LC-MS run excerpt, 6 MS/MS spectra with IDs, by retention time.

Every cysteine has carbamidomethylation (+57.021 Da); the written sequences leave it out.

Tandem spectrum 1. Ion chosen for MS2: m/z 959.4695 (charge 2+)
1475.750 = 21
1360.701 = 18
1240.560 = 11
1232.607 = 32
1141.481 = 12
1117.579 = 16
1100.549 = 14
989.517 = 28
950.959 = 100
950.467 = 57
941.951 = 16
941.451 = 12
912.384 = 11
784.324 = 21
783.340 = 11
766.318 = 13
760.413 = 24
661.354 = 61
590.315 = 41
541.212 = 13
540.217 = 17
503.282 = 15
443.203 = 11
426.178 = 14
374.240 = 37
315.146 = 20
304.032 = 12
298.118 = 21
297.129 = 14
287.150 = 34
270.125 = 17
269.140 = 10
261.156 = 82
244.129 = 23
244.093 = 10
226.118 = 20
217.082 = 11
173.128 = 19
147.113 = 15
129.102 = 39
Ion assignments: 129.102 y1-H2O, 147.113 y1, 217.082 int(SE), 244.093 int(QD), 244.129 y2-NH3, 261.156 y2, 287.150 a2, 297.129 b2-H2O, 298.118 b2-NH3, 315.146 b2, 374.240 y3, 426.178 b3-NH3, 443.203 b3, 503.282 y4, 540.217 b4-H2O, 541.212 b4-NH3, 590.315 y5, 661.354 y6, 760.413 y7, 783.340 b6-H2O, 784.324 b6-NH3, 912.384 b7-NH3, 950.467 precursor-H2O²⁺, 950.959 precursor-NH3²⁺, 989.517 y9, 1100.549 y10-NH3, 1117.579 y10, 1141.481 b9-NH3, 1232.607 y11, 1240.560 b10-NH3, 1360.701 y12, 1475.750 y13
Candidate sequences:
* QWQDKDQTQVASEINK (confidence 99%)
Chemical formula: C81H128N24O30
Bond coverage: 13 of 15
Observed mass: 1916.924 Da

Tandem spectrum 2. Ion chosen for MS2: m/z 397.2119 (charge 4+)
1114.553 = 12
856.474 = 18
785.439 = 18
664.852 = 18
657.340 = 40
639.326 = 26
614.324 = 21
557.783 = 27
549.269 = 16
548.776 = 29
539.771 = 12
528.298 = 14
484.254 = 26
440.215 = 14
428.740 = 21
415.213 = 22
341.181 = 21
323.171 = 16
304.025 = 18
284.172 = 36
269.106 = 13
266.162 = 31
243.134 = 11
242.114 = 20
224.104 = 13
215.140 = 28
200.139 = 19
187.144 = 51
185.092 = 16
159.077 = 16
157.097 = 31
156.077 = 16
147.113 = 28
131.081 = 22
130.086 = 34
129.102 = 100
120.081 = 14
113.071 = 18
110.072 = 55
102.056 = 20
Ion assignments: 102.056 immonium E, 110.072 immonium H, 129.102 a2, 130.086 y1-NH3, 131.081 int(GT-CO), 147.113 y1, 157.097 b2, 159.077 int(GT), 187.144 int(TL-CO), 200.139 int(AK), 215.140 int(TL), 243.134 int(LE), 266.162 y2-H2O, 269.106 int(MH), 284.172 y2, 341.181 b4-H2O, 415.213 y3, 428.740 y7²⁺, 484.254 y8-H2O²⁺, 528.298 y4, 548.776 y9-H2O²⁺, 549.269 y9-NH3²⁺, 557.783 y9²⁺, 614.324 y10²⁺, 639.326 y5-H2O, 657.340 y5, 664.852 y11²⁺, 785.439 y6, 856.474 y7, 1114.553 y9
Candidate sequences:
* VGTTLEEAKEIMHK (confidence 99%)
Chemical formula: C68H116N18O23S
Bond coverage: 11 of 13
From protein: Inosine-5'-monophosphate dehydrogenase (guaB, A0AAI8ML05)
Protein positions: 162-175
Observed mass: 1584.818 Da

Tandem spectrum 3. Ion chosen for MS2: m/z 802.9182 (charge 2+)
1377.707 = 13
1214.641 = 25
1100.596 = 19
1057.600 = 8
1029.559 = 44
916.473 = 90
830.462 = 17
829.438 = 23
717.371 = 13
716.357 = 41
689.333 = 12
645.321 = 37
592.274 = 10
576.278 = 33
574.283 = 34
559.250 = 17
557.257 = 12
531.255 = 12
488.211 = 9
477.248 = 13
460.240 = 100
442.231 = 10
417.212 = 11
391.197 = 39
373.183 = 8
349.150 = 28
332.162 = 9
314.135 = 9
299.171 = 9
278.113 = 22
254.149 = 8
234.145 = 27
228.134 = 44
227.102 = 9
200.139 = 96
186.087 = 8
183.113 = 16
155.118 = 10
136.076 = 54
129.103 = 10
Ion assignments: 129.103 y1-H2O, 136.076 immonium Y, 186.087 int(NA), 200.139 a2, 227.102 int(PE), 228.134 b2, 234.145 y2, 278.113 int(YN), 299.171 int(NAI), 314.135 int(PES), 349.150 int(YNA), 373.183 b3-H2O, 391.197 b3, 442.231 y4-H2O, 460.240 y4, 488.211 b4-NH3, 557.257 y5-NH3, 559.250 b5-NH3, 574.283 y5, 576.278 b5, 645.321 y6, 716.357 y7, 829.438 y8, 916.473 y9, 1029.559 y10, 1100.596 y11, 1214.641 y12, 1377.707 y13
Candidate sequences:
* NLYNAISLAANPESK (confidence 99%)
Chemical formula: C70H113N19O24
Bond coverage: 11 of 14
Observed mass: 1603.822 Da

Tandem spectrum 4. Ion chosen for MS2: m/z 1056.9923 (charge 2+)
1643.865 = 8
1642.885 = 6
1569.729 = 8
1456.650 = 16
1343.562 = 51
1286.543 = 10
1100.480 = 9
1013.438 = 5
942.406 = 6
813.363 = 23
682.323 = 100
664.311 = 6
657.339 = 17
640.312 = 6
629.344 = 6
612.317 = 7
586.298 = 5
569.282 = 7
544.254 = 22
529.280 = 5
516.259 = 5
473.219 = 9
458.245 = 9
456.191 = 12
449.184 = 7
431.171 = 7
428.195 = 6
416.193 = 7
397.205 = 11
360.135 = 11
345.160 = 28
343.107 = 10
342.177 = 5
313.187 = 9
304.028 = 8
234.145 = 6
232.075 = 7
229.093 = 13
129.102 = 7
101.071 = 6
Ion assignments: 101.071 immonium Q, 129.102 y1-H2O, 232.075 int(CA), 234.145 y2, 313.187 b3, 345.160 int(CAL), 360.135 int(AQC), 397.205 y3, 431.171 int(AQCA), 449.184 int(PGMY), 456.191 b4-NH3, 458.245 int(CALI), 473.219 b4, 516.259 a5, 544.254 b5, 629.344 a6, 640.312 b6-NH3, 657.339 b6, 664.311 y6-H2O, 682.323 y6, 813.363 y7, 942.406 y8, 1013.438 y9, 1100.480 y10, 1286.543 y12, 1343.562 y13, 1456.650 y14, 1569.729 y15
Candidate sequences:
* IAQCALIGGESAEMPGMYSK (confidence 99%)
Chemical formula: C89H145N23O30S3
Bond coverage: 13 of 19
From protein: Phosphoribosylformylglycinamidine cyclo-ligase (purM, A0AAI8QI41)
Protein positions: 127-146
Observed mass: 2111.970 Da

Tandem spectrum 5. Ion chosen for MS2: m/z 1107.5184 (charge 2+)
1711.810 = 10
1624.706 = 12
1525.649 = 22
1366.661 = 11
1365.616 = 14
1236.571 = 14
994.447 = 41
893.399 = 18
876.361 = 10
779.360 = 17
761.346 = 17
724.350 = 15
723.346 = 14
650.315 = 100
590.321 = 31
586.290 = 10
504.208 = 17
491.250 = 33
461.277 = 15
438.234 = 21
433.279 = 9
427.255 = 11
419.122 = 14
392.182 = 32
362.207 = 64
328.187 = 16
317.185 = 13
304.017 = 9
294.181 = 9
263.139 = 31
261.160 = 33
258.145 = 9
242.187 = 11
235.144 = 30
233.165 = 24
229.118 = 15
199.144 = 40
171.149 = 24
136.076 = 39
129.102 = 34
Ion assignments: 129.102 y1-H2O, 136.076 immonium Y, 171.149 a2, 199.144 b2, 229.118 int(VE), 235.144 int(VY-CO), 258.145 y2-NH3, 263.139 int(VY), 328.187 int(VEV), 362.207 b3, 392.182 int(YVE), 419.122 int(CEE), 433.279 a4, 438.234 y3, 461.277 b4, 491.250 int(VYVE), 504.208 int(PDYQ), 590.321 b5, 650.315 y5, 761.346 y6-H2O, 779.360 y6, 893.399 y7, 994.447 y8, 1236.571 y10, 1365.616 y11, 1525.649 y12, 1624.706 y13
Candidate sequences:
* VVYVEVCEEITNEPDYQK (confidence 99%)
Chemical formula: C97H148N22O35S
Bond coverage: 12 of 17
From protein: Thiol peroxidase (tpx, A0AAI8MN53)
Protein positions: 142-159
Observed mass: 2213.022 Da

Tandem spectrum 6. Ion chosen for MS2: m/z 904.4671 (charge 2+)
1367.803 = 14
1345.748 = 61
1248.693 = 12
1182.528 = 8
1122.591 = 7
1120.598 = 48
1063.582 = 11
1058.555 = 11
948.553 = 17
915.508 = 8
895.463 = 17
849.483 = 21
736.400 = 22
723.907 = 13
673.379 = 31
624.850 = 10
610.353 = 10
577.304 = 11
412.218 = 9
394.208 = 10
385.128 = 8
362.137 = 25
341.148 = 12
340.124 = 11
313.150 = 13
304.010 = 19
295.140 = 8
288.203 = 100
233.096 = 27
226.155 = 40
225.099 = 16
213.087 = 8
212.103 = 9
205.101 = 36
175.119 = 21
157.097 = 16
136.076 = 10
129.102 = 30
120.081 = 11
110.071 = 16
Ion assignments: 120.081 immonium F, 175.119 y1, 205.101 a2, 226.155 int(PK), 233.096 b2, 288.203 y2, 362.137 b3, 610.353 int(PKGDVI), 624.850 y11²⁺, 673.379 y12²⁺, 723.907 y13²⁺, 736.400 y6, 849.483 y7, 895.463 precursor-H2O²⁺, 948.553 y8, 1063.582 y9, 1120.598 y10, 1248.693 y11, 1345.748 y12
Candidate sequences:
* TMETPKGDVISVFDLR (confidence 99%)
Chemical formula: C79H130N20O26S
Bond coverage: 11 of 15
From protein: S-ribosylhomocysteine lyase (ygaG, A0AAI8QHG8)
Protein positions: 24-39
Observed mass: 1806.920 Da

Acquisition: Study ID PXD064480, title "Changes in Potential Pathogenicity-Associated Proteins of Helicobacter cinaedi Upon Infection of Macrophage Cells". The sample under study is from Helicobacter cinaedi CCUG 18818 = ATCC BAA-847. Bacterial cells lysed in SDS/urea, reduced with DTT, alkylated with iodoacetamide, trypsin digested, StageTip desalted; nanoLC on 50 cm C18 column, Q Exactive HF-X DDA top-15 HCD; Mascot and X! Tandem search. Proteins were cut into peptides with trypsin.